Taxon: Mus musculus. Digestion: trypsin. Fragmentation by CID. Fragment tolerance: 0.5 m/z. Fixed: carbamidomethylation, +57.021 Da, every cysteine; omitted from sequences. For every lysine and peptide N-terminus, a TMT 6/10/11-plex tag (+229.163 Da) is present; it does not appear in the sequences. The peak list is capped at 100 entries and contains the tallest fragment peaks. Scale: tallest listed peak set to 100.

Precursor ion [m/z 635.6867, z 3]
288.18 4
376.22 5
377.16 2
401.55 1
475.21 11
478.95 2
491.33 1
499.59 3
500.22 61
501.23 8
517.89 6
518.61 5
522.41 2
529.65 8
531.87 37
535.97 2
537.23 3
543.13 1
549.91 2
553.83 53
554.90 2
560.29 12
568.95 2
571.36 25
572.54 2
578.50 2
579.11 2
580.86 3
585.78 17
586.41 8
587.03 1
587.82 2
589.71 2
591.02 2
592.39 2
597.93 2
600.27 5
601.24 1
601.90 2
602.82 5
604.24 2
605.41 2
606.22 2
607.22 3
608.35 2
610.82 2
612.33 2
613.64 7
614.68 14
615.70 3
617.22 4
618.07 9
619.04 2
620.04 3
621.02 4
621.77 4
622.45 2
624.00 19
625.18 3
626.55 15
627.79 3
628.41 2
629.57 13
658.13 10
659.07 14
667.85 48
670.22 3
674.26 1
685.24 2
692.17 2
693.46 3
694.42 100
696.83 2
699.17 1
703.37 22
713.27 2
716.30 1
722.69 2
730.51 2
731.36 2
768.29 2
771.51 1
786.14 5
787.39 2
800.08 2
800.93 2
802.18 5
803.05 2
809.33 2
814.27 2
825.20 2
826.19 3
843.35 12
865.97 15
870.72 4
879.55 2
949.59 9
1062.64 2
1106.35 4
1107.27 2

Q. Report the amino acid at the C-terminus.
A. The residue is arginine (R).

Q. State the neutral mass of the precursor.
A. Using (m/z − 1.00728) × 3, the mass is 1904.038 Da.

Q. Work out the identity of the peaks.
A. [(288.18, "y2+ +IR"), (500.22, "y4+ +PD"), (571.36, "y5+ +A"), (658.13, "y6+ +S"), (843.35, "y8+ +GQ"), (600.27, "b4+"), (949.59, "b7+ +MAF"), (475.21, "b7++"), (531.87, "b8++ +I"), (560.29, "b9++ +G"), (667.85, "b11++ +QS"), (865.97, "b15++"), (659.07, "b11-H2O++"), (694.42, "b12-H2O++"), (703.37, "b12++ or a5+"), (501.23, "y4+ M+1"), (572.54, "y5+ M+1"), (601.24, "b4+ M+1")]

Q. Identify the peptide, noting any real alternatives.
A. {"ASVIMAFIGQSAPDIR": "99%"}